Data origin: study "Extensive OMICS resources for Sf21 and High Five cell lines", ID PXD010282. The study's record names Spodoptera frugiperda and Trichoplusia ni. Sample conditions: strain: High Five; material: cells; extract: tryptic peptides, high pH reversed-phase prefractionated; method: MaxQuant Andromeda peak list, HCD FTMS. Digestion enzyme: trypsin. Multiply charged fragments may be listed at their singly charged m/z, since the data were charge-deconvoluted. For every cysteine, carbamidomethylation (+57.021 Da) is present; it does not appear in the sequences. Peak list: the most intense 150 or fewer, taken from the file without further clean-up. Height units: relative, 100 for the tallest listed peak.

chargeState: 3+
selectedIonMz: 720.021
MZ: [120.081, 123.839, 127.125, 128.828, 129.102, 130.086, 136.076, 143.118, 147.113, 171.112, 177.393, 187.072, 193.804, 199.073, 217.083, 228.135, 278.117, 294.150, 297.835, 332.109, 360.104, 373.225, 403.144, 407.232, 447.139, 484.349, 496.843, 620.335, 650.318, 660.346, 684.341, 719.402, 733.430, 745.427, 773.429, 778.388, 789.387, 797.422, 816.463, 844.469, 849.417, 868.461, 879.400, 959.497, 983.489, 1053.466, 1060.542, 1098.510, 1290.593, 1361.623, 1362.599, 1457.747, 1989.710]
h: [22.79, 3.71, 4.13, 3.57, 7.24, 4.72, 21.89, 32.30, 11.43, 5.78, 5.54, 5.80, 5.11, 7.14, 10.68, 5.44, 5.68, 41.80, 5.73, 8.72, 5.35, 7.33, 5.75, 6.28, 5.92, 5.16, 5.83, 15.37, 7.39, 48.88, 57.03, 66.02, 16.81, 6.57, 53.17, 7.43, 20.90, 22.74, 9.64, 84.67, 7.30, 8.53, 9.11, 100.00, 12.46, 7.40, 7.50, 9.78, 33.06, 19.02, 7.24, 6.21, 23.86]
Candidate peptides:
1. AVFRGELADTDDALNYLM(+15.99)K (prob. 0.99)
Modified residues: oxidation on M18
Chemical formula: C94H148N24O32S
Share of listed intensity explained: 71%
Organism: Trichoplusia ni
Neutral mass: 2157.041 Da
Matched peaks: {"959.497": "b9", "844.469": "b8", "684.341": "y5", "773.429": "b7", "660.346": "b6", "294.150": "y2", "1290.593": "b12", "143.118": "a2", "120.081": "F immonium", "797.422": "y6", "136.076": "Y immonium", "1361.623": "b13", "983.489": "y8", "147.113": "y1", "217.083": "DT internal", "1098.510": "y9", "332.109": "DTD internal", "868.461": "y7", "1060.542": "b10", "129.102": "y1-H2O", "199.073": "DT-H2O internal", "407.232": "y3", "447.139": "DTDD internal", "187.072": "GE internal", "171.112": "b2", "403.144": "ADTD internal", "228.135": "LN internal", "130.086": "y1-NH3"}